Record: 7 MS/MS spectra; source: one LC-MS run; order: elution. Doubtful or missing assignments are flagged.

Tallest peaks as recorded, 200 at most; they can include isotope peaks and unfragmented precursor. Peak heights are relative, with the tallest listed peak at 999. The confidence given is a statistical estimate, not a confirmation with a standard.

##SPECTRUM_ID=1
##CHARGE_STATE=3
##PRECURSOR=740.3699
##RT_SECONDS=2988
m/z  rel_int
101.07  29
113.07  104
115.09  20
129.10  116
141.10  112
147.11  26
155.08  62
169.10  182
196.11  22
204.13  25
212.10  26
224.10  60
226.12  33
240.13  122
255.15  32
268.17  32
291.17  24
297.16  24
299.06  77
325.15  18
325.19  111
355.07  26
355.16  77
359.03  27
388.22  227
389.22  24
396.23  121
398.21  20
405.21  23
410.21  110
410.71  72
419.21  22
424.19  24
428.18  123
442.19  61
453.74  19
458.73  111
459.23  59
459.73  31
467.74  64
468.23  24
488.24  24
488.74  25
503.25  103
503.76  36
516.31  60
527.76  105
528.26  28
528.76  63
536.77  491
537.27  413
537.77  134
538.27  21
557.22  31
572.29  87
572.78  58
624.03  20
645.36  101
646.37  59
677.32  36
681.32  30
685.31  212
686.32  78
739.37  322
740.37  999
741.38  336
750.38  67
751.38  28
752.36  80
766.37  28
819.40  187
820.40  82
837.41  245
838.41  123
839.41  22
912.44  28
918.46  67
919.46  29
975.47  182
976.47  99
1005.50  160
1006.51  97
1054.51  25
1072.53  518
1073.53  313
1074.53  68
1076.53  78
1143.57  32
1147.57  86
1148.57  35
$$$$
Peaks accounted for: 147.11 is y1, 204.13 is y2, 291.17 is y3, 388.22 is y4, 516.31 is y5, 645.36 is y6, 918.46 is y9, 975.47 is y10, 488.24 is y10^2, 1072.53 is y11, 536.77 is y11^2, 1143.57 is y12, 572.29 is y12^2, 912.44 is y19^2, 169.10 is b2, 268.17 is b3, 396.23 is b4, 750.38 is b7, 837.41 is b8, 1005.50 is b10, 1076.53 is b11, 1147.57 is b12, 129.10 is y1-H2O, 1054.51 is y11-H2O, 527.76 is y11-H2O^2, 819.40 is b8-H2O, 141.10 is a2, 155.08 is int(PG), 212.10 is int(PGG), 226.12 is int(QP), 240.13 is int(PAA), 297.16 is int(AAPG), 325.19 is int(PVQ), 355.16 is int(QPQ[Deamidated]), 428.18 is int(PGGTD), 442.19 is int(PQ[Deamidated]QS), 557.22 is int(PGGTDE), 101.07 is imm Q, 389.22 is y4 13C, 488.74 is y10^2 13C, 528.26 is y11-H2O^2 13C, 537.27 is y11^2 13C, 537.77 is y11^2 13C2, 572.78 is y12^2 13C, 751.38 is b7 13C, 820.40 is b8-H2O 13C, 838.41 is b8 13C, 839.41 is b8 13C2, 919.46 is y9 13C, 976.47 is y10 13C, 1006.51 is b10 13C, 1073.53 is y11 13C, 1074.53 is y11 13C2, 1148.57 is b12 13C
Best hit: APVQPQ[Deamidated]QSPAAAPGGTDEKPSGK
Confidence in the match: tentative
Competing matches: APVQPQQ[Deamidated]SPAAAPGGTDEKPSGK (tentative); PAVQPQ[Deamidated]QSPAAAPGGTDEKPSGK (doubtful)
From protein: 26S proteasome non-ATPase regulatory subunit 2 (PSMD2, Q13200)

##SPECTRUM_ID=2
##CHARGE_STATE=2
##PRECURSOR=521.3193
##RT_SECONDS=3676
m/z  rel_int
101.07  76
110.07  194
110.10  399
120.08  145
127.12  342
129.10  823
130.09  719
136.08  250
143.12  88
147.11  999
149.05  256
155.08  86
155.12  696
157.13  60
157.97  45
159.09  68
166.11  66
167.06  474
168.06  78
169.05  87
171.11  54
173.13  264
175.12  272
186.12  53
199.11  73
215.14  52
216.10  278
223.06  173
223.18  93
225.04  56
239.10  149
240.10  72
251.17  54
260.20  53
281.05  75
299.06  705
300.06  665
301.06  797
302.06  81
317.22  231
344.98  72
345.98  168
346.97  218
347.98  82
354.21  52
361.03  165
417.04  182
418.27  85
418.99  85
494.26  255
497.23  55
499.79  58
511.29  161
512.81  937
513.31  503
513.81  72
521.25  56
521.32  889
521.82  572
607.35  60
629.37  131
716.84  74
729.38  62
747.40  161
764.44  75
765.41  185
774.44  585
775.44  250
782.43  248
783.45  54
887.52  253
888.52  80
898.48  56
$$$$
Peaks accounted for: 147.11 is y1, 260.20 is y2, 317.22 is y3, 418.27 is y4, 774.44 is y7, 887.52 is y8, 155.12 is b1, 511.29 is b4, 782.43 is b7, 129.10 is y1-H2O, 130.09 is y1-NH3, 251.17 is b2-NH3, 494.26 is b4-NH3, 607.35 is b5-NH3, 354.21 is b6-H2O^2, 765.41 is b7-NH3, 127.12 is a1, 512.81 is precursor-NH3^2, 521.32 is precursor^2, 143.12 is int(GI-CO), 171.11 is int(GI), 215.14 is int(LT), 513.31 is precursor-NH3^2 13C, 513.81 is precursor-NH3^2 13C2, 521.82 is precursor^2 13C, 775.44 is y7 13C, 888.52 is y8 13C
Best hit: [Delta:H(2)C(2)]-KINELTGIK
Confidence in the match: fairly confident
Competing matches: none in contention
From protein: 26S proteasome regulatory subunit 7 (PSMC2, P35998)

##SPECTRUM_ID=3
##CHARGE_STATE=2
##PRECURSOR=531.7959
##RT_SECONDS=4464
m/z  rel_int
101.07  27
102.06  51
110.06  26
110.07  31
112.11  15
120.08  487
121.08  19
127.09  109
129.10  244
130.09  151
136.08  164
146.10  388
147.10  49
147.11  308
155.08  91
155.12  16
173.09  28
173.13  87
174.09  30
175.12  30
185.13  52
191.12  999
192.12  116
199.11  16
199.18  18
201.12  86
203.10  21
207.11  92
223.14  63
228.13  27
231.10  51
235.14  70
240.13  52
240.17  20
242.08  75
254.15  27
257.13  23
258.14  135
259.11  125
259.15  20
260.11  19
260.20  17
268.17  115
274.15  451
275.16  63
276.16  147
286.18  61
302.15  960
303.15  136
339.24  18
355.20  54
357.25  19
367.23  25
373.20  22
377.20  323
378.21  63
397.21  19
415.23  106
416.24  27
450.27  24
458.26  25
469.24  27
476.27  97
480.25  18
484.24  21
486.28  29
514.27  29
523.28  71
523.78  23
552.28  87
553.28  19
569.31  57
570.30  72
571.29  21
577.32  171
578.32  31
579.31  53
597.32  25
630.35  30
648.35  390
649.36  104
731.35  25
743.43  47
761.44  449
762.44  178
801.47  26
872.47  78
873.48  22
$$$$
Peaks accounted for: 147.11 is y1, 276.16 is y2, 377.20 is y3, 476.27 is y4, 577.32 is y5, 648.35 is y6, 761.44 is y7, 174.09 is b1, 302.15 is b2, 415.23 is b3, 486.28 is b4, 129.10 is y1-H2O, 130.09 is y1-NH3, 258.14 is y2-H2O, 458.26 is y4-H2O, 630.35 is y6-H2O, 743.43 is y7-H2O, 872.47 is y8-NH3, 569.31 is b5-H2O, 146.10 is a1, 274.15 is a2, 523.28 is precursor-NH3^2, 155.08 is int(AT-H2O), 173.09 is int(AT), 173.13 is int(TV-CO), 185.13 is int(IA), 201.12 is int(TV), 203.10 is int(TE-CO), 231.10 is int(TE), 268.17 is int(IAT-H2O), 286.18 is int(IAT), 101.07 is imm Q, 102.06 is imm E, 120.08 is imm F, 121.08 is imm F 13C, 147.10 is a1 13C, 259.15 is y2-H2O 13C, 275.16 is a2 13C, 303.15 is b2 13C, 378.21 is y3 13C, 416.24 is b3 13C, 523.78 is precursor-NH3^2 13C, 578.32 is y5 13C, 649.36 is y6 13C, 762.44 is y7 13C, 873.48 is y8-NH3 13C
Best hit: [Delta:H(2)C(2)]-FQIATVTEK
Confidence in the match: fairly confident
Competing matches: none in contention
From protein: Proteasome subunit beta type-4 (PSMB4, P28070)

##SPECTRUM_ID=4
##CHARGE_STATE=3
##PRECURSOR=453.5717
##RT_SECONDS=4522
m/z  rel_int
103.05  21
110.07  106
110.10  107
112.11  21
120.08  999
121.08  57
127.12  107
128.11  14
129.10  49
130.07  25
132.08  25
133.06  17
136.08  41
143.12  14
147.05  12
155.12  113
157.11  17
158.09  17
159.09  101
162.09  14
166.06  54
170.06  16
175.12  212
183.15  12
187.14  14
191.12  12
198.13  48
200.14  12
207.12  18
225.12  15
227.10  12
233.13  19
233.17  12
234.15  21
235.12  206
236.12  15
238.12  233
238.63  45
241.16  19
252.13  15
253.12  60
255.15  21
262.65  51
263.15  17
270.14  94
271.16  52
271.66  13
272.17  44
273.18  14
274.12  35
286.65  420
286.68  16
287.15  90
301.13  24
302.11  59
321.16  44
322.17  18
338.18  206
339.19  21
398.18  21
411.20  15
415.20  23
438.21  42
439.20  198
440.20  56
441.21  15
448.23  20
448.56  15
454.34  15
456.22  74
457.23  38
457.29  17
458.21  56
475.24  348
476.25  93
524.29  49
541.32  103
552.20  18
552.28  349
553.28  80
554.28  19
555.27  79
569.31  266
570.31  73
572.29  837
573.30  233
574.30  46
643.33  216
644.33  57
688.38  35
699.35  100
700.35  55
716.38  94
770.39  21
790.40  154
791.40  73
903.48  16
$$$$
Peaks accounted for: 175.12 is y1, 338.18 is y2, 475.24 is y3, 238.12 is y3^2, 572.29 is y4, 286.65 is y4^2, 643.33 is y5, 322.17 is y5^2, 790.40 is y6, 903.48 is y7, 155.12 is b1, 270.14 is b2, 456.22 is b3, 569.31 is b4, 716.38 is b5, 157.11 is y1-H2O, 158.09 is y1-NH3, 321.16 is y2-NH3, 457.23 is y3-H2O, 458.21 is y3-NH3, 554.28 is y4-H2O, 555.27 is y4-NH3, 252.13 is b2-H2O, 253.12 is b2-NH3, 438.21 is b3-H2O, 439.20 is b3-NH3, 552.28 is b4-NH3, 699.35 is b5-NH3, 770.39 is b6-NH3, 127.12 is a1, 541.32 is a4, 688.38 is a5, 207.12 is int(PH-CO), 235.12 is int(PH), 274.12 is int(DW-CO), 301.13 is int(HY), 302.11 is int(DW), 398.18 is int(PHY), 415.20 is int(DWL), 110.07 is imm H, 120.08 is imm F, 136.08 is imm Y, 159.09 is imm W, 121.08 is imm F 13C, 236.12 is int(PH) 13C, 238.63 is y3^2 13C, 287.15 is y4^2 13C, 339.19 is y2 13C, 440.20 is b3-NH3 13C, 441.21 is b3-NH3 13C2, 476.25 is y3 13C, 553.28 is b4-NH3 13C, 570.31 is b4 13C, 573.30 is y4 13C, 574.30 is y4 13C2, 644.33 is y5 13C, 700.35 is b5-NH3 13C, 791.40 is y6 13C
Best hit: [Delta:H(2)C(2)]-KDWLFAPHYR
Confidence in the match: fairly confident
Competing matches: none in contention
From protein: 26S proteasome non-ATPase regulatory subunit 6 (PSMD6, Q15008)

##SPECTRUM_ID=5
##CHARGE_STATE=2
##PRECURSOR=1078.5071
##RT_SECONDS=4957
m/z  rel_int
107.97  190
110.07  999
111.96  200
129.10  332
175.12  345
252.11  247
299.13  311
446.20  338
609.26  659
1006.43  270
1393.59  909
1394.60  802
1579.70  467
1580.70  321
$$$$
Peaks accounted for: 175.12 is y1, 609.26 is y5, 1006.43 is y8, 1393.59 is y13, 1579.70 is y15, 1394.60 is y13 13C, 1580.70 is y15 13C
Best hit: ISGATFSVGSGSVYAYGVM[Dioxidation]DR
Confidence in the match: doubtful
Competing matches: none in contention

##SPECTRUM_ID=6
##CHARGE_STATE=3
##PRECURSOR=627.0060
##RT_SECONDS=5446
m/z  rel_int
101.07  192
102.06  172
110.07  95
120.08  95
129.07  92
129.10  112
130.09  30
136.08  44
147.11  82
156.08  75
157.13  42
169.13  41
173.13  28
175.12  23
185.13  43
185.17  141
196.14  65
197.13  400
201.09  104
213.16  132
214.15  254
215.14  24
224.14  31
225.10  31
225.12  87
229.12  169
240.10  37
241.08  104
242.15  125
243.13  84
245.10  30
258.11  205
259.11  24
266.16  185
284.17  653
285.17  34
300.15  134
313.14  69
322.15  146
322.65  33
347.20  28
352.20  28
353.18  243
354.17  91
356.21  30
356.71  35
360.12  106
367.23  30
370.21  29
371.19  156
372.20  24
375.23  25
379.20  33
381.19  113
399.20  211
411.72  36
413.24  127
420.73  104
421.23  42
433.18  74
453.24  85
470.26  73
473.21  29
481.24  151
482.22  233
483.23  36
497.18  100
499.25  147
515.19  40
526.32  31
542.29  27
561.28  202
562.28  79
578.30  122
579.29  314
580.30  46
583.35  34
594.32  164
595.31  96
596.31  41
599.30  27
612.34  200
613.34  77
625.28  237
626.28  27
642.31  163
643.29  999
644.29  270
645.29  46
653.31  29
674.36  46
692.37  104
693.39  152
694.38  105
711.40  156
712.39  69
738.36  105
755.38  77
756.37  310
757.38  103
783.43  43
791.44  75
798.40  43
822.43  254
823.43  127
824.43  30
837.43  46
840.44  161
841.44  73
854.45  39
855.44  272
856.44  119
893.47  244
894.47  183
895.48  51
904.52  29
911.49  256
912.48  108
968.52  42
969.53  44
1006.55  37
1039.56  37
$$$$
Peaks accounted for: 147.11 is y1, 284.17 is y2, 399.20 is y3, 643.29 is y5, 322.15 is y5^2, 756.37 is y6, 855.44 is y7, 968.52 is y8, 1039.56 is y9, 242.15 is b2, 370.21 is b3, 499.25 is b4, 612.34 is b5, 711.40 is b6, 840.44 is b7, 911.49 is b8, 129.10 is y1-H2O, 130.09 is y1-NH3, 266.16 is y2-H2O, 381.19 is y3-H2O, 579.29 is y5-CH4SO, 692.37 is y6-CH4SO, 791.44 is y7-CH4SO, 224.14 is b2-H2O, 225.12 is b2-NH3, 352.20 is b3-H2O, 353.18 is b3-NH3, 481.24 is b4-H2O, 482.22 is b4-NH3, 594.32 is b5-H2O, 595.31 is b5-NH3, 693.39 is b6-H2O, 694.38 is b6-NH3, 822.43 is b7-H2O, 893.47 is b8-H2O, 1006.55 is b9-H2O, 101.07 is a1, 214.15 is a2, 157.13 is int(AI-CO), 185.13 is int(AI), 185.17 is int(LV-CO), 201.09 is int(EA), 213.16 is int(LV), 215.14 is int(EL-CO), 229.12 is int(VE), 240.10 is int(QE-H2O), 243.13 is int(EL), 245.10 is int(PM[Oxidation]), 258.11 is int(QE), 300.15 is int(VEA), 360.12 is int(PM[Oxidation]N[Deamidated]), 371.19 is int(IQE), 413.24 is int(LVEA), 470.26 is int(QELV), 473.21 is int(LPM[Oxidation]N[Deamidated]), 497.18 is int(PM[Oxidation]N[Deamidated]H), 102.06 is imm E, 110.07 is imm H, 259.11 is int(QE) 13C, 285.17 is y2 13C, 322.65 is y5^2 13C, 372.20 is int(IQE) 13C, 580.30 is y5-CH4SO 13C, 596.31 is b5-NH3 13C, 613.34 is b5 13C, 644.29 is y5 13C, 645.29 is y5 13C2, 757.38 is y6 13C, 823.43 is b7-H2O 13C, 824.43 is b7-H2O 13C2, 841.44 is b7 13C, 856.44 is y7 13C, 912.48 is b8 13C, 969.53 is y8 13C
Best hit: QIQELVEAIVLPM[Oxidation]N[Deamidated]HK
Confidence in the match: fairly confident
Competing matches: QIQELVEAIVLP[Oxidation]MN[Deamidated]HK (doubtful)
Same sequence; the site is what is uncertain.
From protein: 26S proteasome regulatory subunit 6A (PSMC3, P17980)

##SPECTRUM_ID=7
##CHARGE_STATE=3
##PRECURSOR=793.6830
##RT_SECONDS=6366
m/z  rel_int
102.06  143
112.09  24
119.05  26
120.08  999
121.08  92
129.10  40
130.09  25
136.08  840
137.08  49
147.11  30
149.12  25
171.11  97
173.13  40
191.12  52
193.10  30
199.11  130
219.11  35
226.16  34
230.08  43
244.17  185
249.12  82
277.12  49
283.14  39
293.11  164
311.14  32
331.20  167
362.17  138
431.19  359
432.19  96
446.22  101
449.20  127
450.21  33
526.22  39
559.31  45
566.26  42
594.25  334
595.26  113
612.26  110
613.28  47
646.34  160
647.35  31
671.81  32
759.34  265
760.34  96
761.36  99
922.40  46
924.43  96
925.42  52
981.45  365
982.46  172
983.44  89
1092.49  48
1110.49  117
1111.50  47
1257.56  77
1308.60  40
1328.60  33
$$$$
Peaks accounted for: 147.11 is y1, 244.17 is y2, 331.20 is y3, 446.22 is y4, 559.31 is y5, 646.34 is y6, 924.43 is y8, 981.45 is y9, 1110.49 is y10, 1257.56 is y11, 1328.60 is y12, 199.11 is b2, 362.17 is b3, 449.20 is b4, 612.26 is b5, 759.34 is b6, 922.40 is b7, 129.10 is y1-H2O, 130.09 is y1-NH3, 1092.49 is y10-H2O, 431.19 is b4-H2O, 594.25 is b5-H2O, 171.11 is a2, 191.12 is int(AF-CO), 219.11 is int(AF), 249.12 is int(FE-CO), 277.12 is int(FE), 283.14 is int(YF-CO), 293.11 is int(YE), 311.14 is int(YF), 102.06 is imm E, 120.08 is imm F, 136.08 is imm Y, 121.08 is imm F 13C, 137.08 is imm Y 13C, 432.19 is b4-H2O 13C, 450.21 is b4 13C, 595.26 is b5-H2O 13C, 760.34 is b6 13C, 982.46 is y9 13C, 1111.50 is y10 13C
Best hit: [Delta:H(2)C(2)]-TAYSYFYEAFEGYDSIDSPK
Confidence in the match: fairly confident
Competing matches: none in contention
From protein: 26S proteasome non-ATPase regulatory subunit 11 (PSMD11, O00231)

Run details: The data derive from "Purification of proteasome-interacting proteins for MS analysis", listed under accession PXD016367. Organism: Homo sapiens. Experimental condition: strain: HCT116; material: cells; genotype: PSMD6-EGFP-3xFLAG knock-in (homozygous); treatment: formaldehyde cross-linking 0.2%; extract: anti-FLAG pull-down, FLAG peptide elution. Enzyme used for proteolysis: trypsin. The fragmentation method was HCD, and the measurements were made on Q Exactive.